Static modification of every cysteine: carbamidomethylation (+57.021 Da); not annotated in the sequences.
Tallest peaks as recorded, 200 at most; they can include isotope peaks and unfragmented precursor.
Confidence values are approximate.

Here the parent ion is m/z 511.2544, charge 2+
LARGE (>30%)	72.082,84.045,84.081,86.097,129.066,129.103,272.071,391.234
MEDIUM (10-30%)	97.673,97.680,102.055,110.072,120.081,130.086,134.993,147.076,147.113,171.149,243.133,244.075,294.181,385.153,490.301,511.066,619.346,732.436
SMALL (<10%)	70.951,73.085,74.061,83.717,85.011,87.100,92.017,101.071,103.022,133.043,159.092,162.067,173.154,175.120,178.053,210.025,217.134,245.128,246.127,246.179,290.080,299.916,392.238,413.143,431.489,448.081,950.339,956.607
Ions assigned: 86.097 [immonium L/I], 391.234 [y3], 72.082 [immonium V], 129.103 [y1-H2O], 84.081 [immonium K-NH3], 272.071 [b2-H2O], 84.045 [immonium E-H2O], 147.113 [y1], 102.055 [a1], 120.081 [immonium F], 619.346 [y5], 294.181 [y2], 490.301 [y4], 385.153 [b3-H2O], 243.133 [internal-IE], 130.086 [y1-NH3], 732.436 [y6], 245.128 [internal-PF], 217.134 [internal-PF-CO], 290.080 [b2], 73.085 [immonium V isotope], 392.238 [y3 isotope], 87.100 [immonium L/I isotope], 133.043 [immonium C(cam)]
Suggested sequence: ECIEVPFK (99%)
Chemical formula: C46H72N10O14S
Calculated monoisotopic mass: 1020.4950 Da
Intensity explained: 66%
Backbone bonds with an ion: 6 of 7
Measured neutral mass: 1020.494 Da
Residues whose order the peaks leave open: E1-C2

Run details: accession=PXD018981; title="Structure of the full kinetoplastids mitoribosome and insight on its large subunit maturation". Organisms in this study: Leishmania tarentolae and Trypanosoma cruzi cruzi. The proteins underwent trypsin digestion. Spectra were acquired by HCD fragmentation; the instrument was Q Exactive.